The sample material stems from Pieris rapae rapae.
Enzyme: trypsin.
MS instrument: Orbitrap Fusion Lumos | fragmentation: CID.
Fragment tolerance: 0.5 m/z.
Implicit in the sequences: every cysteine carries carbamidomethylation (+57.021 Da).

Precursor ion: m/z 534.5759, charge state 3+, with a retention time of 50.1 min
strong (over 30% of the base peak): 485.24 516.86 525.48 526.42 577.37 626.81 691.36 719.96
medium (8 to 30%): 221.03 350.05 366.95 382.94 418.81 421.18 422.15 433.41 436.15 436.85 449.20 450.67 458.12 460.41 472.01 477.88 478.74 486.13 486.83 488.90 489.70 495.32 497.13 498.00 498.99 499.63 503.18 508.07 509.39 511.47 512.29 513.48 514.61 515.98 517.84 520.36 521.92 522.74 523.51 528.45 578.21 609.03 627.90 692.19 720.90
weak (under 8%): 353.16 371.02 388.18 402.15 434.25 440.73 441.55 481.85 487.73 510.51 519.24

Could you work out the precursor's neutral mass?
Using (m/z − 1.00728) × 3, the mass is 1600.706 Da.

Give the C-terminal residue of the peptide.
K (lysine).

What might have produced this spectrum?
YGEVCPANWHPGSK - 99%

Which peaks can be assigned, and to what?
221.03 b2 | 350.05 b3 | 388.18 y4 | 449.20 b4 | 525.48 y5 | 577.37 y10++ | 626.81 y11++ | 691.36 y12++ | 719.96 y13++

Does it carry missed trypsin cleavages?
Zero missed sites.

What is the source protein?
thioredoxin-dependent peroxiredoxin (PIBRA_LOCUS486, A0A9P0SL20, Pieris brassicae), residues 203 to 216; number of other genes with the same peptide: 2.